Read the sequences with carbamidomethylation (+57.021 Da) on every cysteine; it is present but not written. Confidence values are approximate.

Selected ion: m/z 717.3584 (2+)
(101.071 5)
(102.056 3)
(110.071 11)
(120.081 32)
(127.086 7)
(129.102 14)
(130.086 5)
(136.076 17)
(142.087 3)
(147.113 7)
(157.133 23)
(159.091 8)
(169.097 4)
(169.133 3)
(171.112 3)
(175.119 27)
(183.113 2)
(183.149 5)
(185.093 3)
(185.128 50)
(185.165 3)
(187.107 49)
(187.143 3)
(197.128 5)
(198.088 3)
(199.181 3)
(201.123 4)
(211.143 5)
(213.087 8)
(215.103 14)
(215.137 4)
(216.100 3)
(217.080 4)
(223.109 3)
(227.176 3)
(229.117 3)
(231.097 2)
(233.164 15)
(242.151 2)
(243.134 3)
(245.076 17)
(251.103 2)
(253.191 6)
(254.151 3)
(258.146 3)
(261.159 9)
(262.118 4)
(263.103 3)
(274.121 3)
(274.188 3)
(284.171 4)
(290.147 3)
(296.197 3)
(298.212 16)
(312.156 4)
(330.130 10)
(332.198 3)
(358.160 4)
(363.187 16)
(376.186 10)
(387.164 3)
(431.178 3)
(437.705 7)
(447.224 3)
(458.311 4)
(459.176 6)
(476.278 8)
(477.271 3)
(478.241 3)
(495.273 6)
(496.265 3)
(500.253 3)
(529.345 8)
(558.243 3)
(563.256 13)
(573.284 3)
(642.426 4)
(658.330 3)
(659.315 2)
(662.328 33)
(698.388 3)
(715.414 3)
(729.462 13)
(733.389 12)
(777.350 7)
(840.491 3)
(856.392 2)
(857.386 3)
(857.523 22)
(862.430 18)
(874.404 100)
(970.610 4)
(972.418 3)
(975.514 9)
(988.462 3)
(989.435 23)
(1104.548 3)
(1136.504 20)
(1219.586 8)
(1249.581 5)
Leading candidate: LALFN(deam)PDVSWDR [almost certain]
Modified residues: deamidation on N5
Formula: C66H96N16O20
Calculated monoisotopic mass: 1432.6987 Da
Precursor mass error: +2.5 ppm
Matched intensity: 57%
Backbone bonds with an ion: 9 of 11
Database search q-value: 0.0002
Organism: Mus musculus
Precursor neutral mass: 1432.702 Da
Order taken from the database: L1-A2, S9-W10
Ion assignments: immonium F at 120.081, a2 at 157.133, immonium W at 159.091, int VS-H2O at 169.097, y1 at 175.119, int N(deam)P-CO at 185.093, b2 at 185.128, int VS at 187.107, int N(deam)P at 213.087, int DV at 215.103, int LF-CO at 233.164, int LF at 261.159, int FN(deam) at 263.103, int SW at 274.121, y2 at 290.147, b3 at 298.212, int PDV at 312.156, int ALF at 332.198, int LFN(deam) at 376.186, y7²⁺ at 437.705, int ALFN(deam) at 447.224, y4 at 563.256, y5 at 662.328, y6 at 777.350, y7-H2O at 856.392, y7-NH3 at 857.386, y7 at 874.404, y8 at 989.435, y9 at 1136.504, y10 at 1249.581

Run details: Species sampled: Mus musculus. Recorded for this sample: genotype: wild type. Proteolytic enzyme: trypsin. The spectra come from Q Exactive Plus, and fragmentation was by HCD.